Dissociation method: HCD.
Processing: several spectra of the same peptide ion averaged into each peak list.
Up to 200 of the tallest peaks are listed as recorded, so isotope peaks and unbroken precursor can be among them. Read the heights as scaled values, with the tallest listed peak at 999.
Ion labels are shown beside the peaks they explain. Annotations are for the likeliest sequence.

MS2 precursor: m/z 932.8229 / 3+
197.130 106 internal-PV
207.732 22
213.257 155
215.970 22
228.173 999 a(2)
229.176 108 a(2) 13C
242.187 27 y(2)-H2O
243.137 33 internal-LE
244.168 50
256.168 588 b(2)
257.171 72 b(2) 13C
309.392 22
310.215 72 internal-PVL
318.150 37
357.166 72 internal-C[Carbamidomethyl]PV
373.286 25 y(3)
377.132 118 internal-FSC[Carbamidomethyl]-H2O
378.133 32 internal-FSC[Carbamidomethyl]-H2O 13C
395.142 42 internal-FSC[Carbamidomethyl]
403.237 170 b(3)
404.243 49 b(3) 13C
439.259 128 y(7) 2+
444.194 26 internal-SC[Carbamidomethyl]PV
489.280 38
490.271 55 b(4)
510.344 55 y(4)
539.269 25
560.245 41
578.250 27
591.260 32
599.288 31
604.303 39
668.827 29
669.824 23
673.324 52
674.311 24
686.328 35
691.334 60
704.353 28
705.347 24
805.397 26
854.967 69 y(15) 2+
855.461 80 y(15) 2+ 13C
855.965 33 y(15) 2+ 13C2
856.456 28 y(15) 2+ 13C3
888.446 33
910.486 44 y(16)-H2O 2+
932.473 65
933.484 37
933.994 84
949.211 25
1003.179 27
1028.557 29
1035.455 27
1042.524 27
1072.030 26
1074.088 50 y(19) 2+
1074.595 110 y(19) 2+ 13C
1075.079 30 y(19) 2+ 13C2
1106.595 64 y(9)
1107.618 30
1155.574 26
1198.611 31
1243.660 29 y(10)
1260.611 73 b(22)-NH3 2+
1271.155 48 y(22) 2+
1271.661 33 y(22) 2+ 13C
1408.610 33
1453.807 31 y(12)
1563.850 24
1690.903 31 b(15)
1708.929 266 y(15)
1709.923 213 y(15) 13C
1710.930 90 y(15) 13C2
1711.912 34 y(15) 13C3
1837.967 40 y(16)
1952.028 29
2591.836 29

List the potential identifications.
#1 [Carbamidomethyl]-VVFSC[Carbamidomethyl]PVLEPTGPLHTQFGYHIIK [99%]

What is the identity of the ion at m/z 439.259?
The peak at m/z 439.259 belongs to y(7) 2+, i.e. the last 7 residues (FGYHIIK), charge 2+.

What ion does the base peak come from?
Ion a(2) is the peak at m/z 228.173: the first 2 residues (VV), charge 1+, minus CO.

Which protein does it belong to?
Peptidyl-prolyl cis-trans isomerase C (ppiC, P0A9L5), residues 65 to 88.